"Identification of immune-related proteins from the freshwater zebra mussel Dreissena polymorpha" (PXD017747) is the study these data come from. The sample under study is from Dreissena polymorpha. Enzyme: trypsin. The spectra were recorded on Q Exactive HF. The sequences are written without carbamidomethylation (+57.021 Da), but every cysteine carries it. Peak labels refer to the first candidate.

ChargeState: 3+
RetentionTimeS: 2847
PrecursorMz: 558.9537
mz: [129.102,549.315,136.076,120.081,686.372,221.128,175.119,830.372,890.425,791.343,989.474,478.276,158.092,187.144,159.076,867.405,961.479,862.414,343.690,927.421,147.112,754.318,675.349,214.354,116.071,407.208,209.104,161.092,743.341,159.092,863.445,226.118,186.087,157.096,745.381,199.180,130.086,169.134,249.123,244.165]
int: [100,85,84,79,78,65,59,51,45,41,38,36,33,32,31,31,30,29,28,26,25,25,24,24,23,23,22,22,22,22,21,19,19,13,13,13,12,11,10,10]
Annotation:
* 175.119 = y1
* 478.276 = y4
* 549.315 = y5
* 686.372 = y6
* 343.690 = y6^2
* 745.381 = y13^2
* 186.087 = b2
* 791.343 = b7
* 989.474 = b9
* 158.092 = a2
* 961.479 = a9
* 209.104 = internal HA
* 120.081 = imm. F
* 136.076 = imm. Y
Hits: {"NAGYRDNVVHAVFGR": "very high"}
Formula: C73H111N25O21 | Explained intensity: 47% | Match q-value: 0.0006 | Species: Dreissena polymorpha | Observed mass: 1673.839 Da | Cleavage: one end was not made by the enzyme